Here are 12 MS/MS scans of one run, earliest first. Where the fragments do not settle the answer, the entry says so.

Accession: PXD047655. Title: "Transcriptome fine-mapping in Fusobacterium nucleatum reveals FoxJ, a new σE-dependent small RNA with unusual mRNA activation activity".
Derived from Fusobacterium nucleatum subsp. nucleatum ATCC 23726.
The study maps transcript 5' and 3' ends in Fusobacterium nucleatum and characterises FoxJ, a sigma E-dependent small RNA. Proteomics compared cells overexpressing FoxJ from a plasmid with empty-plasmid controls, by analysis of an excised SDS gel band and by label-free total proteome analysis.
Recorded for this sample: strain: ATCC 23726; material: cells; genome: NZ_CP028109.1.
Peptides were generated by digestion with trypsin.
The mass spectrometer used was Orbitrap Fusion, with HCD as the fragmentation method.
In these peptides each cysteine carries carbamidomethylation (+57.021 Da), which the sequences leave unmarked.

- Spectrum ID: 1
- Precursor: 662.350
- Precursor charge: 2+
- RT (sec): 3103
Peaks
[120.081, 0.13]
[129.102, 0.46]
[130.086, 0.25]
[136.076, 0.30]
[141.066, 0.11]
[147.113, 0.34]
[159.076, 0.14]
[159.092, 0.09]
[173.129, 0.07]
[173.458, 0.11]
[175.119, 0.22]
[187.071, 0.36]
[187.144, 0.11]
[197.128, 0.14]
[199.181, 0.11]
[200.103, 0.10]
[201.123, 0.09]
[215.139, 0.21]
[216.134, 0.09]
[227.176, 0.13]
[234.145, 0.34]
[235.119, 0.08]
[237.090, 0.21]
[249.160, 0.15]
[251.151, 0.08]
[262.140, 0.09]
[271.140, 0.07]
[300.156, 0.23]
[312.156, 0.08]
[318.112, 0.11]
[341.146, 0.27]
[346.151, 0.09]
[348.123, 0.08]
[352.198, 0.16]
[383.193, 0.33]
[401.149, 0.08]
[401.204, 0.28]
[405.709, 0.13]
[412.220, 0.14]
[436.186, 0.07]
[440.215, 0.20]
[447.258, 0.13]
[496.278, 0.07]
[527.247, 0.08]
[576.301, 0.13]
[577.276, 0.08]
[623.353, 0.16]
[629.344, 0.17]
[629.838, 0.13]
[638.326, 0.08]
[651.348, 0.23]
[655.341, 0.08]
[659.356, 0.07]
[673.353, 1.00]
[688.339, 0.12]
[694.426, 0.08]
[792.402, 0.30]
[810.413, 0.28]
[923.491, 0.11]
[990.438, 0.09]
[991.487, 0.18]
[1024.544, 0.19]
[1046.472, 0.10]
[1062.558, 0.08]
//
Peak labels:
ion	m/z
y1-H2O	129.102
y1-NH3	130.086
y1	147.113
a2	159.076
b2	187.071
int. IT-CO	187.144
int. IT-H2O	197.128
int. IT	215.139
y2-H2O	216.134
y2	234.145
int. HP	235.119
int. LH	251.151
b3	300.156
int. PEN	341.146
int. TLH	352.198
b4-H2O	383.193
b4	401.204
y7^2	405.709
int. PENV	440.215
y4	447.258
b5-H2O	496.278
int. PENVS	527.247
y5	576.301
a6	623.353
b6	651.348
y6-H2O	655.341
y6	673.353
y7-H2O	792.402
y7	810.413
y8	923.491
b9	991.487
y9	1024.544
First choice: GEITLHPENVSK (confidence 99%)
Molecular formula: C57H94N16O20
Residues whose order the peaks leave open: G1-E2

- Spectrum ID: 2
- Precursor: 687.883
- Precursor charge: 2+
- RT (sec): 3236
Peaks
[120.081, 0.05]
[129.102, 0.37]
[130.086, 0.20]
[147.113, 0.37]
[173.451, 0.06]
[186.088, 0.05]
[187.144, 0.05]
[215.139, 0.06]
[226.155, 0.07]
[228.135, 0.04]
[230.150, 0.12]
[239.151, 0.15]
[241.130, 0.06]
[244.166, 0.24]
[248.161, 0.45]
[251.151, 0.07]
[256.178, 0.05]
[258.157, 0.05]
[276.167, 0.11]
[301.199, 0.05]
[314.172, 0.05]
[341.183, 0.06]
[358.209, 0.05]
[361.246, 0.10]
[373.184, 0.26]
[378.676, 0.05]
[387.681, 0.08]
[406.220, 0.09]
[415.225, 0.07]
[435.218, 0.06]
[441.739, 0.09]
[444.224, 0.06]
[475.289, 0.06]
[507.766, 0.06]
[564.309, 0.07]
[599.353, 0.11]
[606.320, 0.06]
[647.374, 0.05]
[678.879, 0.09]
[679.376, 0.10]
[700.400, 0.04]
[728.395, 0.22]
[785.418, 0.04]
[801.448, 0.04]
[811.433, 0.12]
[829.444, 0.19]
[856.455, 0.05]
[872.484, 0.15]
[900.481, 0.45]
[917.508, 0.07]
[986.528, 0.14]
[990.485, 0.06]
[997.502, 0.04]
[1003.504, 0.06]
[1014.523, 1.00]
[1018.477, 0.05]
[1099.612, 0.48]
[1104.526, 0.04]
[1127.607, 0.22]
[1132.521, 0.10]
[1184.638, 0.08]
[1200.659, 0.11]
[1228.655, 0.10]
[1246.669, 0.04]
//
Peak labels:
ion	m/z
y1-H2O	129.102
y1-NH3	130.086
y1	147.113
int. AN	186.088
int. LT-CO	187.144
int. LT	215.139
int. NL	228.135
y2-H2O	230.150
b2-NH3	239.151
y2	248.161
b2	256.178
y3	361.246
b7-H2O^2	406.220
b7^2	415.225
b8-H2O^2	441.739
y8-H2O^2	444.224
y4	475.289
b9^2	507.766
b10^2	564.309
b5	599.353
b11-NH3^2	606.320
y6	647.374
prec-H2O^2	678.879
prec-NH3^2	679.376
a6	700.400
b6	728.395
a7	801.448
b7-H2O	811.433
b7	829.444
a8	872.484
b8	900.481
a9	986.528
b9-NH3	997.502
b9	1014.523
a10	1099.612
b10	1127.607
a11	1200.659
b11	1228.655
First choice: VRLTEETANLTK (confidence 99%)
Molecular formula: C58H103N17O21
Residues whose order the peaks leave open: V1-R2, L3-E5

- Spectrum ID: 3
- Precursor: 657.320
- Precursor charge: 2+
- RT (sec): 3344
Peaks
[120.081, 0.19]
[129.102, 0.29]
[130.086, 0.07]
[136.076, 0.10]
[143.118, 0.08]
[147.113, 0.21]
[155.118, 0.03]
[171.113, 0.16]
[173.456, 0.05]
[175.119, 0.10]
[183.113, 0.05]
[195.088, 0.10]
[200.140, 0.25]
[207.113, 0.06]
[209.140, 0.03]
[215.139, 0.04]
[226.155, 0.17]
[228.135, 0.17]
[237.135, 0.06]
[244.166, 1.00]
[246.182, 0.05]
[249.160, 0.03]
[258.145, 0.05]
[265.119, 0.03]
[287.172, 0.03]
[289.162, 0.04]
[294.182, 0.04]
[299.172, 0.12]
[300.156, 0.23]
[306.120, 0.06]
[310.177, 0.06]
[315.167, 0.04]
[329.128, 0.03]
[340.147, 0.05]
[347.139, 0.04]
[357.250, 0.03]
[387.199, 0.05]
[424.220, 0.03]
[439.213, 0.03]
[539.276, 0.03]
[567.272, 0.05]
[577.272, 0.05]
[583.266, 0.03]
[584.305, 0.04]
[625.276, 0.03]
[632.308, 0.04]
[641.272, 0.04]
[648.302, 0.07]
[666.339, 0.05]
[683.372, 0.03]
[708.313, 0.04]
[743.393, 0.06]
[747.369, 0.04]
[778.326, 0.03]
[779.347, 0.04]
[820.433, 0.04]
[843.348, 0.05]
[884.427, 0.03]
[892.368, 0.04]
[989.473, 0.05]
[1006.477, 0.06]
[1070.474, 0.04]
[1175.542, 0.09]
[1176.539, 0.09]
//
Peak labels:
ion	m/z
y1-H2O	129.102
y1-NH3	130.086
y1	147.113
a2	200.140
y2-H2O	226.155
b2	228.135
y2	244.166
b3	299.172
int. AMHV	439.213
a5	539.276
b5	567.272
y6-CH4SO	584.305
y6	648.302
b6	666.339
y7-CH4SO	683.372
y7	747.369
y8-CH4SO	820.433
y8	884.427
b10-CH4SO	1006.477
b10	1070.474
First choice: NIAMHVAAM[+15.9949]DPK (confidence 99%)
Molecular formula: C55H92N16O17S2
Residues whose order the peaks leave open: N1-I2, A7-D10

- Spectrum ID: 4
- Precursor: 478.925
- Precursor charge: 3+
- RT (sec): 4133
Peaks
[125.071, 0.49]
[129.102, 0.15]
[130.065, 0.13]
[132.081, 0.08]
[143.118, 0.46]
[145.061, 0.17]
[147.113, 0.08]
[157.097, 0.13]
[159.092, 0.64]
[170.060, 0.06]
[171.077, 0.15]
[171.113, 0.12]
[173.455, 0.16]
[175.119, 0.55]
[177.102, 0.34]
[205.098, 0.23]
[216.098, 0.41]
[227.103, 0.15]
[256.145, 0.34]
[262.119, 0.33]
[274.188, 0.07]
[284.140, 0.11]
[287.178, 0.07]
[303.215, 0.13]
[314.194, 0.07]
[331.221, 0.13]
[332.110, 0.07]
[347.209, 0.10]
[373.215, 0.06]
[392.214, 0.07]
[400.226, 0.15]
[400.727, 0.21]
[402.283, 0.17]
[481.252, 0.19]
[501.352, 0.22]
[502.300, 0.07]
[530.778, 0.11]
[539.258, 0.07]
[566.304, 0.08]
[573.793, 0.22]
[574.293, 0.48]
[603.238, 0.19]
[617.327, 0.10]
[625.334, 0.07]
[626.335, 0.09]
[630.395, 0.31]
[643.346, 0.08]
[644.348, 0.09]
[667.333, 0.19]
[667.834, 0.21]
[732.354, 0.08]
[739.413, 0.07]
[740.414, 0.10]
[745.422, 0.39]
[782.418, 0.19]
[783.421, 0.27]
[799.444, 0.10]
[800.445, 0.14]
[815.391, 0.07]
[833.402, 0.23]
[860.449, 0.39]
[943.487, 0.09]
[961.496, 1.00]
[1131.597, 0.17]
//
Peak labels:
ion	m/z
a2	129.102
y1	147.113
b2	157.097
int. GFG	262.119
y2	303.215
int. TDD	332.110
y6^2	373.215
y3	402.283
y8^2	481.252
y4	501.352
y10^2	566.304
y5	630.395
y6	745.422
y7	860.449
y8-H2O	943.487
y8	961.496
y10	1131.597
First choice: VGFGITDDEVVRK (confidence 99%)
Molecular formula: C63H103N17O21
Residues whose order the peaks leave open: V1-G2, G4-I5

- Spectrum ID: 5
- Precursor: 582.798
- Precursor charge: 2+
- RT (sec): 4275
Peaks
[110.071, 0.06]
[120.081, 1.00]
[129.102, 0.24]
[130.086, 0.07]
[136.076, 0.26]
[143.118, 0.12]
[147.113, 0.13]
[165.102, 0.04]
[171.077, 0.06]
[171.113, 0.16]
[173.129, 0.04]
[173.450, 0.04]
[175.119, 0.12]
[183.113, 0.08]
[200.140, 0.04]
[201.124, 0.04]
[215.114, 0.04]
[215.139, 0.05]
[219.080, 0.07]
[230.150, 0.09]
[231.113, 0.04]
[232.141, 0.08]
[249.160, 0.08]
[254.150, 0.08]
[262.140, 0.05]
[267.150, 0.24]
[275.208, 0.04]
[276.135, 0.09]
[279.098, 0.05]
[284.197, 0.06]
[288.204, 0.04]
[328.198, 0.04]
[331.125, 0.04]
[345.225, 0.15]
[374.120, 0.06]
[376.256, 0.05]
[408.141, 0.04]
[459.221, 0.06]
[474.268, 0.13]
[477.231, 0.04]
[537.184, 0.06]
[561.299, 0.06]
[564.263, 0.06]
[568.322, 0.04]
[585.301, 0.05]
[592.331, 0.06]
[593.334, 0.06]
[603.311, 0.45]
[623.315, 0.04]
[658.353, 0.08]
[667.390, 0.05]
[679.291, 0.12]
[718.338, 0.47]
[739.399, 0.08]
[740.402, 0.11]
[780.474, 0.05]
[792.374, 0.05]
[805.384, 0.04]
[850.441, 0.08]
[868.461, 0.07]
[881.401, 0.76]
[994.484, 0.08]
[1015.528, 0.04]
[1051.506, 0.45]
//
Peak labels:
ion	m/z
imm Y	136.076
a2	143.118
b2	171.113
y1	175.119
y2-NH3	215.114
y2	232.141
int. YD	279.098
b3	284.197
y3-NH3	328.198
y3	345.225
int. DEE	374.120
int. YDE	408.141
y4	474.268
int. YDEE	537.184
y5-H2O	585.301
y5	603.311
y6	718.338
y7	881.401
y8	994.484
y9	1051.506
First choice: IGIYDEEIGR (confidence 99%)
Molecular formula: C51H81N13O18
Residues whose order the peaks leave open: none

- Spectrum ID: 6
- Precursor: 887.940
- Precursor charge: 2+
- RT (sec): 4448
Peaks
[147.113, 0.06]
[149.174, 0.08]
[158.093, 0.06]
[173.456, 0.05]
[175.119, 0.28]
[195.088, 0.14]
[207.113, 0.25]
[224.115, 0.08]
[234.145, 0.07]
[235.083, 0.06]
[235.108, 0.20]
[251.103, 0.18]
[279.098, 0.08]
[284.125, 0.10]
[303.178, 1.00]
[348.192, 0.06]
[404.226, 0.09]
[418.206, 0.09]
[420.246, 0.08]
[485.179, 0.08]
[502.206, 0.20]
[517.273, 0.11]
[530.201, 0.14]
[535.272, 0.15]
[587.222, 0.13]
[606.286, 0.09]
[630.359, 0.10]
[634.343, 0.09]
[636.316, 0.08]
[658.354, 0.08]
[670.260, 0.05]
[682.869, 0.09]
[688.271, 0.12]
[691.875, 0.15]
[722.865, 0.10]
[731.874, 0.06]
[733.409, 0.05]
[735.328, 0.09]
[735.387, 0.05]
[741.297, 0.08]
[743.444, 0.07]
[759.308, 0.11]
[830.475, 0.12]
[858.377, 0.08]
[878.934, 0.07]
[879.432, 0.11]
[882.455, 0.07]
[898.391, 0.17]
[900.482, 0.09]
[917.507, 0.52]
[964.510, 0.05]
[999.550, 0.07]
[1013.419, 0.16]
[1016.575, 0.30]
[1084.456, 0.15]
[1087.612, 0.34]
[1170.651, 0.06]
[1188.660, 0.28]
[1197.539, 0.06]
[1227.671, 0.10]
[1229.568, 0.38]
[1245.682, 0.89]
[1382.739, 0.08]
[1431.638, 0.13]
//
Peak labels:
ion	m/z
y1-NH3	158.093
y1	175.119
int. HG	195.088
a2	251.103
b2	279.098
y3	303.178
y4	418.206
a4	502.206
y5	517.273
b4	530.201
b5	587.222
y6	630.359
b6-H2O	670.260
y14-H2O^2	682.869
b6	688.271
y14^2	691.875
b7-H2O	741.297
y7	743.444
b7	759.308
y8	830.475
b8	858.377
prec-H2O^2	878.934
prec-NH3^2	879.432
y9-NH3	900.482
y9	917.507
y10-NH3	999.550
y10	1016.575
y11	1087.612
y12-H2O	1170.651
y12	1188.660
y13-H2O	1227.671
y13	1245.682
y14	1382.739
First choice: DYNHGTAVSSIIVDGAR (confidence 99%)
Molecular formula: C75H119N23O27
Residues whose order the peaks leave open: D1-Y2, G15-A16

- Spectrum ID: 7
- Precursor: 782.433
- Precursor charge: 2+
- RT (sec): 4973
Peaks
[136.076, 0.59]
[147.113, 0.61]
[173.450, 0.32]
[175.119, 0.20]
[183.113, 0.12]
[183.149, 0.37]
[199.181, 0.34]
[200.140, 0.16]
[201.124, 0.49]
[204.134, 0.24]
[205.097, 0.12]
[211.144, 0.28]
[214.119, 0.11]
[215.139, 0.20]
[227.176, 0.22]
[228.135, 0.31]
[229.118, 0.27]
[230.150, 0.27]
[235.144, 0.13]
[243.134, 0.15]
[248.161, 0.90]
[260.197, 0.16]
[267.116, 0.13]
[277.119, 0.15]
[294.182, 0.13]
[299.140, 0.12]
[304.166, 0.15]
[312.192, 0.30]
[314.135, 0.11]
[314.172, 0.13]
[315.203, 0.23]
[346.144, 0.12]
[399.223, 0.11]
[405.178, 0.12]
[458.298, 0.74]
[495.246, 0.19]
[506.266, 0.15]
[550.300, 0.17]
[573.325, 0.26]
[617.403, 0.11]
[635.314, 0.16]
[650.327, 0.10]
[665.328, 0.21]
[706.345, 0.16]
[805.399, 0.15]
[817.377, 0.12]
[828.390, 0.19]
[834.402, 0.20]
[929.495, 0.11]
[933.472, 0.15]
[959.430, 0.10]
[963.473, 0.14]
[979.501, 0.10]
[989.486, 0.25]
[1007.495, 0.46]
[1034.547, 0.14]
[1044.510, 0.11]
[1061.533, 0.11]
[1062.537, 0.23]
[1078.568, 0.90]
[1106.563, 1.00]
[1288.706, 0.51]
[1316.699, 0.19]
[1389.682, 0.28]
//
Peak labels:
ion	m/z
imm Y	136.076
y1	147.113
y2-H2O	230.150
y2	248.161
int. PIT-H2O	294.182
int. PIT	312.192
int. TTVP	399.223
y4	458.298
b8-H2O^2	495.246
b6	805.399
a8	979.501
b8-H2O	989.486
b8	1007.495
a9	1078.568
b9	1106.563
a11	1288.706
b11	1316.699
First choice: YGWRLETTVPITK (confidence 90%)
Molecular formula: C73H114N18O20
Residues whose order the peaks leave open: Y1-E6, P10-I11
Apparently also in the isolation window: EVFEQVQADEMLK/2 at m/z 783.38, with b2 229.118, y2 260.197, y6 706.345, y7 834.402, y8 933.472, y9 1061.533

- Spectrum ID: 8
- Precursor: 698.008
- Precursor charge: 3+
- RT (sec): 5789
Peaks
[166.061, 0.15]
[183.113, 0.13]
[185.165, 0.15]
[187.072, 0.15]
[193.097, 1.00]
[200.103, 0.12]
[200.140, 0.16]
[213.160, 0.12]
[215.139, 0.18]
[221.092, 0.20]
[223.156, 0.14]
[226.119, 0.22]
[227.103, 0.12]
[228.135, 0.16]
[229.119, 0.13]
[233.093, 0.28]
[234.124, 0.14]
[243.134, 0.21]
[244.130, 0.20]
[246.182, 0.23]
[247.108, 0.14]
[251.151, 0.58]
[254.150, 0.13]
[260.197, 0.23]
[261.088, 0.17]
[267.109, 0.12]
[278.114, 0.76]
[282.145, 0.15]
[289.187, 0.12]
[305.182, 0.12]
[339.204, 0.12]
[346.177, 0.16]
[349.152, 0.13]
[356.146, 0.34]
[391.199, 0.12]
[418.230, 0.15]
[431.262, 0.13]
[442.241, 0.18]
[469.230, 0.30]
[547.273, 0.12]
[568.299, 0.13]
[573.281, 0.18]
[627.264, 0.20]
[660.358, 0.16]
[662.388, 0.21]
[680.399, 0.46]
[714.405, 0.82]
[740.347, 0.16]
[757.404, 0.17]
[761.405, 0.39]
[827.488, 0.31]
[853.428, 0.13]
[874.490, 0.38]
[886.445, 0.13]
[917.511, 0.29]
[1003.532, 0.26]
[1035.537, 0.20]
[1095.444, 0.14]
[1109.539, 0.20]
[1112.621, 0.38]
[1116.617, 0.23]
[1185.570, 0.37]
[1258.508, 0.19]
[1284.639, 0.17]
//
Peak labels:
ion	m/z
a2	193.097
b2	221.092
y2	260.197
b3	349.152
y10	1112.621
First choice: GYQYAMEHPEEAAEILIK (confidence 60%)
Apparently also in the isolation window: EGLAQVVLVGNQEAIMHSAK/3 at m/z 698.71, with b2 187.072, y3 305.182, y4 442.241, y5 573.281, y7 757.404, y8 886.445, y11 1185.570, y12 1284.639

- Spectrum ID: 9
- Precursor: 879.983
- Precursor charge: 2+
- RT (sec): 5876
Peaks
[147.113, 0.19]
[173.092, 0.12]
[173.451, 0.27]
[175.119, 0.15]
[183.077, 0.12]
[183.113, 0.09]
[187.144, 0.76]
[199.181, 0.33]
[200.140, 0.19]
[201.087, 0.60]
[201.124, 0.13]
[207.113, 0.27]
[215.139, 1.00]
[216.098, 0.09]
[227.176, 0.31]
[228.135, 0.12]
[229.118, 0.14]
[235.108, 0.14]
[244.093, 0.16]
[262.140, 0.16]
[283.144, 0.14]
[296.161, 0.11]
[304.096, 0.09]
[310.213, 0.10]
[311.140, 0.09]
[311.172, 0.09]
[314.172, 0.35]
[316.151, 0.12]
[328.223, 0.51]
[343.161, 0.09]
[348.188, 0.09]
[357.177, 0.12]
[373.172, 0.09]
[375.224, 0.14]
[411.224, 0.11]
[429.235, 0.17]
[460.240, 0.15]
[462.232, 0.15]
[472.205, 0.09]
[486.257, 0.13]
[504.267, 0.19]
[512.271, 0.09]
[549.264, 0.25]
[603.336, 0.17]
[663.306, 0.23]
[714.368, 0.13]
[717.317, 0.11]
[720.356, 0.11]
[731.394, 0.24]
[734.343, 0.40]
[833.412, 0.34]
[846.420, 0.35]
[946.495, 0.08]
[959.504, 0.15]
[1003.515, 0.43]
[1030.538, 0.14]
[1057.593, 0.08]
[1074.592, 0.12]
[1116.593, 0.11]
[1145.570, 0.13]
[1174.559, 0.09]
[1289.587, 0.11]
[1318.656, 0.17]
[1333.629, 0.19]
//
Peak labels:
ion	m/z
y1	147.113
a2	187.144
b2	215.139
b3-H2O	310.213
int. LSD	316.151
b3	328.223
y3	348.188
int. SDIG	373.172
int. ILSD	429.235
y4	462.232
y5	549.264
y6	663.306
y7-NH3	717.317
y7	734.343
y8	833.412
y9	946.495
y10	1003.515
y11	1116.593
y13	1318.656
First choice: TIILSDIGIVANSNNSK (confidence 99%)
Molecular formula: C75H131N21O27
Residues whose order the peaks leave open: T1-I2, S5-D6, N15-S16

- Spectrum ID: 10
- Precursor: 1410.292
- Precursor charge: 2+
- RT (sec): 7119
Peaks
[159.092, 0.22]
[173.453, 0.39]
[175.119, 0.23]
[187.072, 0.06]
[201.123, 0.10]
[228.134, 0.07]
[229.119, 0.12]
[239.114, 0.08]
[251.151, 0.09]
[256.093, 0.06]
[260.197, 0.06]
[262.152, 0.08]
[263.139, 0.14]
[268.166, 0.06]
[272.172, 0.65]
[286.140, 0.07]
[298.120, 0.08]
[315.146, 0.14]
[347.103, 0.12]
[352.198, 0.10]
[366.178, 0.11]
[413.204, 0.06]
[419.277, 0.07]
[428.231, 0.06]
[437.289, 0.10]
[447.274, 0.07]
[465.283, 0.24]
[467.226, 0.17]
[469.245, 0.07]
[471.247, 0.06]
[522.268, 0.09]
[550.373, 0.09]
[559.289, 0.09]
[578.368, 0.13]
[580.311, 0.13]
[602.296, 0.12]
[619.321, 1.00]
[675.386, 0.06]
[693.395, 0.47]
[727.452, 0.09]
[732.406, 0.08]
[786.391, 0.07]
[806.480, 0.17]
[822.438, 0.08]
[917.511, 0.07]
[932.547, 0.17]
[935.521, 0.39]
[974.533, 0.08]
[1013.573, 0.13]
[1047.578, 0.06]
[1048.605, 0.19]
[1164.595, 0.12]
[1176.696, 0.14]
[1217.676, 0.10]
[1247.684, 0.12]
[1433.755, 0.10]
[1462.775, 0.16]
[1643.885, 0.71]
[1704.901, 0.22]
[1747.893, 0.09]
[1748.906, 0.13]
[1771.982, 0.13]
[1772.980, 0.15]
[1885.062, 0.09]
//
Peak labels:
ion	m/z
y1	175.119
int. GE	187.072
int. LD-CO	201.123
int. LD	229.119
int. TH	239.114
int. HL	251.151
int. PLG	268.166
int. LTH	352.198
int. HLD	366.178
a4	437.289
b4-H2O	447.274
b4	465.283
int. THLD	467.226
int. LDIE	471.247
y4	522.268
a5	550.373
b5	578.368
y5-NH3	602.296
y5	619.321
b6-H2O	675.386
b6	693.395
y6	732.406
b7	806.480
b8-H2O	917.511
b8	935.521
b9	1048.605
b10	1176.696
y11	1247.684
y13	1433.755
y15	1643.885
y16	1771.982
y16 isotope	1772.980
y17	1885.062
First choice: ILTHLDIELKPLGEGTMLLIPPSYR (confidence 99%)
Molecular formula: C130H215N31O36S
Residues whose order the peaks leave open: I1-H4, P11-L12, G13-E14, G15-L19, P22-Y24

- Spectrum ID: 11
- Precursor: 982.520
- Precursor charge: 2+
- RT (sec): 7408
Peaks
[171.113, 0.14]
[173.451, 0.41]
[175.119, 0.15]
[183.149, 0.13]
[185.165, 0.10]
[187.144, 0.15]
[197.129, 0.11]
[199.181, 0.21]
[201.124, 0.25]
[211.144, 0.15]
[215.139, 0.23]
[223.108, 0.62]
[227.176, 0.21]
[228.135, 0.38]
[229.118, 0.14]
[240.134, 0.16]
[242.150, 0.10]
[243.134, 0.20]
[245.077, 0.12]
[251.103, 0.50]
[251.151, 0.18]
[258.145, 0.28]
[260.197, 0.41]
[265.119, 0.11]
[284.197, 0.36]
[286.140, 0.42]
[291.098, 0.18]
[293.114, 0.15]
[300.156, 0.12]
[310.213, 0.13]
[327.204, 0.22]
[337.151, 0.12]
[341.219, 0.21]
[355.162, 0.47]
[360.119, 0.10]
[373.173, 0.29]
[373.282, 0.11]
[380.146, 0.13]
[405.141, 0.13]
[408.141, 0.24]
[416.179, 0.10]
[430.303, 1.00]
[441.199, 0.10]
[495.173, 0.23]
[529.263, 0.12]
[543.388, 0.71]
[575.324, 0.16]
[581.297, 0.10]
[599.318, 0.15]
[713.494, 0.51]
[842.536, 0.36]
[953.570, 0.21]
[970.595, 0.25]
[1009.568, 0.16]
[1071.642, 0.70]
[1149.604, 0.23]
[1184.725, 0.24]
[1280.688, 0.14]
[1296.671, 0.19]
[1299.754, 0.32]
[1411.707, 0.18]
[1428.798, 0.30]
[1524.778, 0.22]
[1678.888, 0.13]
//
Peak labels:
ion	m/z
int. GI	171.113
int. LT-CO	187.144
int. LT-H2O	197.129
int. II-CO	199.181
int. IS	201.124
int. LT	215.139
int. SY-CO	223.108
int. II	227.176
int. DL	229.118
int. ED	245.077
int. SY	251.103
a3	258.145
y2	260.197
int. YE-CO	265.119
int. GII	284.197
b3	286.140
int. YE	293.114
int. EGI	300.156
int. GIIG	341.219
b4-H2O	355.162
b4	373.173
y3	373.282
int. SYE	380.146
int. YED	408.141
int. TQEG	416.179
y4	430.303
int. SYED	495.173
y5	543.388
y7	713.494
y8	842.536
y9-NH3	953.570
y9	970.595
y10	1071.642
y11	1184.725
y12	1299.754
y13	1428.798
y15	1678.888
First choice: DGISYEDLTQEGIIGLIK (confidence 99%)
Molecular formula: C87H142N20O31
Residues whose order the peaks leave open: D1-I3, G12-I13, I17-K18

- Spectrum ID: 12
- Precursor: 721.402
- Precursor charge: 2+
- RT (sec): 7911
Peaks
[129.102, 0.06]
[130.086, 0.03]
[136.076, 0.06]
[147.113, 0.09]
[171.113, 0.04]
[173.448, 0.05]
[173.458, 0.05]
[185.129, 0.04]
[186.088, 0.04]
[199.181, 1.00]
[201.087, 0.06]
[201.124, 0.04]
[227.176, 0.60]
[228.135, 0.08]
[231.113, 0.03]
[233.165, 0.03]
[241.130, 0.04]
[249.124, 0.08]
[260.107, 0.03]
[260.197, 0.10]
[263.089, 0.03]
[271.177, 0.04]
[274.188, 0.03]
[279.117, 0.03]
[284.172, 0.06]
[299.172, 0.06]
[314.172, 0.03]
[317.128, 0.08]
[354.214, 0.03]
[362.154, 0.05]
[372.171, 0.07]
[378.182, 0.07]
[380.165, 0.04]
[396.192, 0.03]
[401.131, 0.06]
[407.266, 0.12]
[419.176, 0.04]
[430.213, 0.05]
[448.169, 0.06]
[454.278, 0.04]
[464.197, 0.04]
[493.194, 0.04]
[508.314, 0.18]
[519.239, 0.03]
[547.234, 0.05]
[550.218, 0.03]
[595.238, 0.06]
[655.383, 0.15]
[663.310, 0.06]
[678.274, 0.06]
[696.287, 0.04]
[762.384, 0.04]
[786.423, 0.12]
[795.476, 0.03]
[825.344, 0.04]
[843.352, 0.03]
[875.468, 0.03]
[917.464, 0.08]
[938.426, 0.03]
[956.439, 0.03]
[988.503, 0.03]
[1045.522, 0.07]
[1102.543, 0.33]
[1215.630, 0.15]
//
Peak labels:
ion	m/z
y1-H2O	129.102
y1-NH3	130.086
y1	147.113
int. IG	171.113
int. GGA	186.088
a2	199.181
b2	227.176
int. IGG	228.135
int. FT-H2O	231.113
int. FT	249.124
int. GAM	260.107
y2	260.197
int. MM	263.089
int. MF	279.117
int. IGGA	299.172
int. GGAM	317.128
int. MFT-H2O	362.154
int. FTF-H2O	378.182
int. MFT	380.165
int. FTF	396.192
y3	407.266
y4	508.314
y5	655.383
y6	786.423
y7	917.464
y8	988.503
y9	1045.522
y10	1102.543
y11	1215.630
First choice: ILIGGAMMFTFLK (confidence 99%)
Molecular formula: C69H112N14O15S2
Residues whose order the peaks leave open: none